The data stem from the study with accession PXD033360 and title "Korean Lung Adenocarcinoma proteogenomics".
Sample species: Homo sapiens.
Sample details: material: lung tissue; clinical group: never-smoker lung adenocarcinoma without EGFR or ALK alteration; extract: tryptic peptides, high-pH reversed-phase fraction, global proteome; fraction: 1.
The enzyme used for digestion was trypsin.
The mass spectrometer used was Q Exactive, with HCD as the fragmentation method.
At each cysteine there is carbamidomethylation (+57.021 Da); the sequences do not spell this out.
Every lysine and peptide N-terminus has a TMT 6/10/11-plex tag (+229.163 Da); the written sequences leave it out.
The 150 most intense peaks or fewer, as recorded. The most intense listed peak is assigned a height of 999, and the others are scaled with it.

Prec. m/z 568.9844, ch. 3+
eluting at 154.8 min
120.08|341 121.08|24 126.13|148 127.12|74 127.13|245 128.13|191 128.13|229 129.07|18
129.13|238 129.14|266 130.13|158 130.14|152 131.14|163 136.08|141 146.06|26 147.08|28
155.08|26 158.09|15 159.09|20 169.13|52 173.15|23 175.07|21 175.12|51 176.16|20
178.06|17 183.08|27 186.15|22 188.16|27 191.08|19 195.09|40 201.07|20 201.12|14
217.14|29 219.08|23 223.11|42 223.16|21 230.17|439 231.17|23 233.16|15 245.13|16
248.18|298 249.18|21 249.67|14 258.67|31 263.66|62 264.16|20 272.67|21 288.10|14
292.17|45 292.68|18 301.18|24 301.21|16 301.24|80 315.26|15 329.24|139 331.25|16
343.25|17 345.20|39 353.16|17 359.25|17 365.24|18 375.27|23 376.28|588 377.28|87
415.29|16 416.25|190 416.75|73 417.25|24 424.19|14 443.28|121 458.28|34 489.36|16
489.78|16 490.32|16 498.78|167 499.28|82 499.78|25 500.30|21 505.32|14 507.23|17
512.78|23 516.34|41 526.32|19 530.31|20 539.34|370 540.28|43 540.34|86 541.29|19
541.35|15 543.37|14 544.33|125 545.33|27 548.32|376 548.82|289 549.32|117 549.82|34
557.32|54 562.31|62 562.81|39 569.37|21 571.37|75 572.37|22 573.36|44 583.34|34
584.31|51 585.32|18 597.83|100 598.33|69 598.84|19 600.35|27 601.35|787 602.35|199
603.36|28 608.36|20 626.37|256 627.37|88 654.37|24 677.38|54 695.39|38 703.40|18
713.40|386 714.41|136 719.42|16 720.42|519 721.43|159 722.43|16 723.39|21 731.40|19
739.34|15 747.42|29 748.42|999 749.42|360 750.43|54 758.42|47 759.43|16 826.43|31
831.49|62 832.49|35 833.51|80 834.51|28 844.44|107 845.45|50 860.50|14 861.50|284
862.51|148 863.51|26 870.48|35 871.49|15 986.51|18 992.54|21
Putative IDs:
1. VNTGFLMSSYK 99%
Elemental formula: C72[13C]8H127N15[15N]2O21S
Theoretical neutral mass: 1703.9322 Da
Matched intensity: 72%
Protein: Arpin (ARPIN, Q7Z6K5)
Location: 91-101
Taxon: Homo sapiens
Order taken from the database: none
Fragment matches:
immonium F	120.08
immonium F 13C	121.08
reporter ion	126.13
reporter ion	127.12
reporter ion	127.13
reporter ion	128.13
reporter ion	128.13
reporter ion	129.13
reporter ion	129.14
reporter ion	130.13
reporter ion	130.14
reporter ion	131.14
immonium Y	136.08
internal-SS-CO	147.08
internal-SS	175.07
internal-MS-CO	191.08
internal-MS-H2O	201.07
internal-LM-CO	217.14
internal-MS	219.08
intact tag	230.17
intact tag 13C	231.17
internal-LM	245.13
a1	301.24
b1	329.24
y1-NH3	359.25
y1	376.28
y1 13C	377.28
a2	415.29
b2	443.28
a3	516.34
b3-H2O	526.32
y2	539.34
y2 13C	540.34
y2 13C2	541.35
b3	544.33
b3 13C	545.33
a4	573.36
b4-H2O	583.34
b4	601.35
b4 13C	602.35
b4 13C2	603.36
y3-H2O	608.36
y3	626.37
y3 13C	627.37
y4-H2O	695.39
y4	713.40
y4 13C	714.41
a5	720.42
a5 13C	721.43
a5 13C2	722.43
b5-NH3	731.40
b5	748.42
b5 13C	749.42
b5 13C2	750.43
y5-H2O	826.43
a6	833.51
a6 13C	834.51
y5	844.44
y5 13C	845.45
b6	861.50
b6 13C	862.51
b6 13C2	863.51
b7	992.54